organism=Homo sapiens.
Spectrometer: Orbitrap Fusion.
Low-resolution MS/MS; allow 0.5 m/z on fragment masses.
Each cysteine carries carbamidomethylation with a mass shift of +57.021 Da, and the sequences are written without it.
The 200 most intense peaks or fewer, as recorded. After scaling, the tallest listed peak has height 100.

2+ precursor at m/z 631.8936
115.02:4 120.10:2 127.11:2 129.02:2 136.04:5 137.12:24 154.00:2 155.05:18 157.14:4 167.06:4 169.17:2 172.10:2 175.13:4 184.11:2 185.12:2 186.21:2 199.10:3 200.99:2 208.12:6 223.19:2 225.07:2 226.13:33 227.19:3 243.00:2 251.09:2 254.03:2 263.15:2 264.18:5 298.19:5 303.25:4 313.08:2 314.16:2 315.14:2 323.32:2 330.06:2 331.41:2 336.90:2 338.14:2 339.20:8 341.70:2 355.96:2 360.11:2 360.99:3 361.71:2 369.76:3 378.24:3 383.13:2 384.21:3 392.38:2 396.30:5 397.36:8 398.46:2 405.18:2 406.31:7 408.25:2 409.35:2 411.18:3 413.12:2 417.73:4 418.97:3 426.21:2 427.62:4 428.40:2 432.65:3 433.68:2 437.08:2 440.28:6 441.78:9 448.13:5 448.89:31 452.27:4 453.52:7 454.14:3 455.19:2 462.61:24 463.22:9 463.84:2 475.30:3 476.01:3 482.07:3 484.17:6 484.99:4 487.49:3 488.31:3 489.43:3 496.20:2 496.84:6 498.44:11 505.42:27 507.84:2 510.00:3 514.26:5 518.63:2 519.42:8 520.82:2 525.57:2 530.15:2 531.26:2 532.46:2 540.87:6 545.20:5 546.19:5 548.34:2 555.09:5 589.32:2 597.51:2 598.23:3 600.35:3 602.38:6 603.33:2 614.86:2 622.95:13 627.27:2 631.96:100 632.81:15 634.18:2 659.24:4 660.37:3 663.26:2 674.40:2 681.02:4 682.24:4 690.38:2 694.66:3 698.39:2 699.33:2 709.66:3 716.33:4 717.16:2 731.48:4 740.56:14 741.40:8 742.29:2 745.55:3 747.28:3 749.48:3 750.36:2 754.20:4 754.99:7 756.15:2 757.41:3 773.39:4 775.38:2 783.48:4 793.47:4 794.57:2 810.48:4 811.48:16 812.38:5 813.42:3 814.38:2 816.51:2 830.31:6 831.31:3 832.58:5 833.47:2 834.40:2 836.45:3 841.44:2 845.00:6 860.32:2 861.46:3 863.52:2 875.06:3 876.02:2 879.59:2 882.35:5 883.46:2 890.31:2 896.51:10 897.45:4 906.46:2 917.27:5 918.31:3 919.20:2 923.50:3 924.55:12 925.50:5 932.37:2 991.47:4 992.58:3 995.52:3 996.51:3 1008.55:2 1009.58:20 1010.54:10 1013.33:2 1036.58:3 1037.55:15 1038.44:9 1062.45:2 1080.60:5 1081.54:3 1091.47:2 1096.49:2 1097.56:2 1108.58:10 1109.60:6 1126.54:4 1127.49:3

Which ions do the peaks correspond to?
155.05 (y(1) +K(+8)) | 226.13 (y(2) +A) | 339.20 (y(3) +I) | 452.27 (y(4) +L) | 749.48 (y(7) +PAE) | 264.18 (b(2) +R(+10)P) | 378.24 (b(3) +N) | 514.26 (b(4) +K(+8)) | 811.48 (b(7) +PAE) | 924.55 (b(8) +L) | 1037.55 (b(9) +I) | 1108.58 (b(10) +A) | 137.12 (y(1)-H2O) | 208.12 (y(2)-H2O) | 360.11 (b(3)-H2O) | 496.20 (b(4)-H2O) | 906.46 (b(8)-H2O) | 622.95 (parent-H2O++) | 812.38 (b(7) 13C) | 925.50 (b(8) 13C) | 1038.44 (b(9) 13C) | 1109.60 (b(10) 13C)

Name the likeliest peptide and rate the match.
R(+10)PNK(+8)PAELIAK(+8) 0.99

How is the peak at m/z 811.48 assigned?
You are looking at b(7) at m/z 811.48, which corresponds to the first 7 residues (RPNKPAE), charge 1+.

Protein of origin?
Cullin-4A (CUL4A, Q13619), residues 401 to 411; number of other genes with the same peptide: 1.